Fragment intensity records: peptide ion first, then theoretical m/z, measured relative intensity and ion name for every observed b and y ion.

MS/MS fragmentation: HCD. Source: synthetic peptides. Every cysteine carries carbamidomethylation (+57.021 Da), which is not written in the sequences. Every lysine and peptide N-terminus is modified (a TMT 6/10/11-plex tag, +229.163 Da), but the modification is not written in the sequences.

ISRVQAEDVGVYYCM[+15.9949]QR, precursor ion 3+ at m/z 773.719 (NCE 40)
564.814 <100> b8++
642.859 <67> b10++
692.393 <42> b11++
175.119 <39> y1
773.925 <26> b12++
1284.711 <14> b10
343.254 <13> b1
507.301 <12> b7++
614.348 <12> b9++
293.697 <8> b3++
303.178 <8> y2
1383.779 <6> b11
407.261 <5> b5++
685.456 <5> b4
1013.594 <5> b7
1227.689 <5> b9
430.286 <3> b2
442.779 <3> b6++
610.244 <3> y4
935.472 <2> b14++
936.370 <2> y6
1546.843 <2> b12
813.514 <1> b5

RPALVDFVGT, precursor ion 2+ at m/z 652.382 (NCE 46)
441.274 <100> b6++
881.541 <56> b6
386.271 <14> b1
667.445 <9> b4
120.066 <7> y1
383.760 <7> b5++
554.361 <4> b3
766.514 <4> b5
177.087 <3> y2
514.808 <3> b7++
1028.609 <3> b7

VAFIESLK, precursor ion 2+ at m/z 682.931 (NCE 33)
376.276 <100> y1
1036.624 <65> y7
876.503 <58> b6
329.239 <46> b1
547.344 <40> b3
989.587 <39> b7
705.434 <38> y4
400.276 <37> b2
576.392 <37> y3
489.360 <36> y2
965.587 <32> y6
818.518 <27> y5
660.428 <25> b4
789.471 <25> b5

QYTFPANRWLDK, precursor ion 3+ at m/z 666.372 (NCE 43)
376.276 <100> y1
358.229 <73> b1
622.340 <55> b3
769.408 <43> b4
491.303 <39> y2
521.292 <36> b2
120.081 <33> imm(F)
604.387 <21> y3
790.466 <20> y4
820.443 <13> y11++
604.325 <12> b8++
614.854 <11> y8++
811.420 <10> b11++
738.912 <7> y10++
688.388 <5> y9++
937.498 <4> b6
1228.700 <4> y8
473.787 <3> y5++
530.809 <3> y6++
1051.541 <3> b7
866.461 <2> b5
1393.721 <2> b9

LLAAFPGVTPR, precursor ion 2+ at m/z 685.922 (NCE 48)
343.254 <100> b1
527.375 <91> b3
598.413 <91> b4
456.338 <63> b2
272.172 <45> y2
175.119 <31> y1
745.481 <31> b5
626.362 <19> y6
373.219 <13> y3
915.505 <9> y9
1028.589 <9> y10
899.555 <8> b7
844.468 <6> y8
773.430 <5> y7
529.309 <4> y5
842.534 <2> b6

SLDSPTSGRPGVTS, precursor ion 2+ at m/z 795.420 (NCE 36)
545.313 <100> b3
1045.527 <46> y11
565.804 <30> b9++
317.202 <26> b1
632.345 <19> b4
460.240 <18> y5
958.495 <16> y10
430.286 <13> b2
742.899 <10> b13++
1160.554 <7> y12
830.446 <6> b6
207.098 <4> y2
337.185 <4> y7++
692.375 <4> b12++
729.398 <4> b5
760.395 <4> y8
1273.638 <4> y13
614.330 <3> b10++
673.363 <3> y7
917.478 <3> b7
974.499 <3> b8
642.841 <2> b11++
861.442 <2> y9
616.341 <1> y6
1130.600 <1> b9

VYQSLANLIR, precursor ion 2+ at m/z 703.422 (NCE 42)
175.119 <100> y1
707.393 <76> b4
329.239 <71> b1
1077.605 <71> y9
1005.557 <59> b7
891.514 <46> b6
820.477 <42> b5
620.361 <38> b3
492.302 <32> b2
786.483 <26> y7
914.542 <24> y8
699.451 <13> y6
1231.725 <13> b9
288.203 <12> y2
586.367 <12> y5
401.287 <11> y3
1118.641 <10> b8
515.330 <9> y4

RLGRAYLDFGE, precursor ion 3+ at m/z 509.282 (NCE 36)
587.848 <100> b8++
148.060 <30> y1
205.082 <23> y2
689.893 <15> b10++
661.383 <10> b9++
530.335 <7> b7++
473.793 <5> b6++
356.743 <3> b4++
193.639 <2> b1++
352.150 <2> y3

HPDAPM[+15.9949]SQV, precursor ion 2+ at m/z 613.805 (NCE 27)
555.266 <100> b8++
650.346 <89> b4
447.721 <59> b6++
577.265 <44> y5
367.229 <38> b1
491.237 <34> b7++
579.309 <27> b3
894.434 <26> b6
981.466 <16> b7
333.177 <15> y3
860.382 <15> y8
246.145 <14> y2
374.203 <13> b5++
648.302 <10> y6
747.399 <4> b5
480.212 <3> y4
325.677 <2> b4++
118.086 <1> y1
464.282 <1> b2

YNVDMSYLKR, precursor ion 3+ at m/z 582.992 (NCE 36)
513.802 <100> y6++
721.372 <54> b4
175.119 <19> y1
786.928 <14> b9++
507.276 <11> b2
677.871 <10> y9++
393.234 <8> b1
606.345 <8> b3
939.444 <6> b6
571.315 <4> y7++
852.412 <4> b5
266.692 <2> y2++
404.766 <2> y4++
448.282 <2> y5++
620.850 <2> y8++
1102.508 <2> b7
1141.624 <2> y7
323.234 <1> y3++
645.461 <1> y3
895.556 <1> y5
1026.597 <1> y6

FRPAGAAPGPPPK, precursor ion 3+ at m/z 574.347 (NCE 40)
473.328 <100> y2
570.381 <88> y3
376.276 <62> y1
527.803 <56> b9++
285.694 <50> y3++
1054.599 <50> b9
900.525 <37> b7
334.221 <31> y4++
450.766 <27> b7++
724.456 <23> y5
667.434 <21> y4
829.488 <17> b6
415.248 <16> b6++
499.293 <16> b8++
237.168 <11> y2++
576.330 <10> b10++
821.508 <10> y6
533.340 <8> b2
379.729 <6> b5++
758.451 <5> b5
377.239 <3> b1
411.258 <3> y6++
997.578 <3> b8
267.173 <2> b2++
624.856 <2> b11++
1151.652 <2> b10
362.731 <1> y5++
1188.694 <1> y11

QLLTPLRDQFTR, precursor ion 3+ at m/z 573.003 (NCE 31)
583.858 <100> b8++
175.119 <67> y1
551.294 <65> y4
771.946 <53> b11++
685.445 <49> b4
471.313 <47> b2
680.391 <38> y11++
721.422 <30> b10++
358.229 <28> b1
666.321 <24> y5
647.888 <23> b9++
623.849 <15> y10++
526.345 <13> b7++
516.783 <9> y8++
120.081 <8> imm(F)
423.235 <5> y3
276.167 <4> y2
895.581 <3> b6

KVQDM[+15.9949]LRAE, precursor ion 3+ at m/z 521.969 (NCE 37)
465.295 <100> b4++
673.405 <85> b7++
294.218 <15> b1++
407.781 <15> b3++
488.283 <14> y4
538.812 <12> b5++
148.060 <11> y1
343.752 <11> b2++
219.098 <9> y2
635.318 <7> y5
595.354 <5> b6++
375.199 <4> y3
587.428 <4> b1
878.404 <1> y7
977.472 <1> y8

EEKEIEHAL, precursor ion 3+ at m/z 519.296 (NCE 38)
608.845 <100> b6++
487.782 <28> b4++
544.324 <22> b5++
132.102 <5> y1
203.139 <5> y2
677.374 <5> b7++
423.260 <4> b3++
340.198 <3> y3
359.213 <1> b1